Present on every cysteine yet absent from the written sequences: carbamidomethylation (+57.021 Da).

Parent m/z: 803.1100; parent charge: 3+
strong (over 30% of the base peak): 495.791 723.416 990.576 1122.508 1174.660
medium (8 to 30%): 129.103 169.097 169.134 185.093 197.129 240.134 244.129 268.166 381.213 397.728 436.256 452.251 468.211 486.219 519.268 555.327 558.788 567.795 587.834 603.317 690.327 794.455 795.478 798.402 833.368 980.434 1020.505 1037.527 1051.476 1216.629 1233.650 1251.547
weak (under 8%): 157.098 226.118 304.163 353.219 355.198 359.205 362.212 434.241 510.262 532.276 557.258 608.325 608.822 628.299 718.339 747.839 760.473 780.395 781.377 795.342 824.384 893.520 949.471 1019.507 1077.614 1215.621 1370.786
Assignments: 723.416 -> y7 | 1174.660 -> y12 | 495.791 -> y10²⁺ | 990.576 -> y10 | 587.834 -> y12²⁺ | 794.455 -> y8 | 1233.650 -> b12 | 169.134 -> int. PV-CO | 268.166 -> int. VPA | 1037.527 -> b10 | 452.251 -> int. PSPVA | 197.129 -> int. PV | 567.795 -> b11²⁺ | 1020.505 -> b10-NH3 | 1216.629 -> b12-NH3 | 381.213 -> int. PVPS | 240.134 -> int. PAA | 436.256 -> int. PVPAA | 555.327 -> y5 | 798.402 -> b7 | 519.268 -> b10²⁺ | 185.093 -> int. PS | 558.788 -> b11-H2O²⁺ | 397.728 -> y8²⁺ | 169.097 -> int. PA | 1077.614 -> y11 | 359.205 -> y3 | 608.822 -> b12-NH3²⁺ | 781.377 -> b7-NH3 | 362.212 -> y7²⁺ | 949.471 -> b9-NH3 | 893.520 -> y9 | 1370.786 -> y14 | 510.262 -> b10-H2O²⁺ | 157.098 -> int. PS-CO | 608.325 -> b12-H2O²⁺ | 780.395 -> b7-H2O | 355.198 -> int. EKP
Suggested sequence: QSEEKPVPAAPVPSPVAPAPVPSR
Estimated probability: 90%
Calculated monoisotopic mass: 2406.2907 Da | Explained intensity: 72% | Protein match: Jupiter microtubule associated homolog 1 (JPT1, Q9UK76) | Precursor neutral mass: 2406.308 Da | Stretches of unproven order: Q1-V7, P8-A10, P18-A19, P20-V21, P22-R24

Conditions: The sample derives from Homo sapiens. The technique used to fragment the peptides was HCD.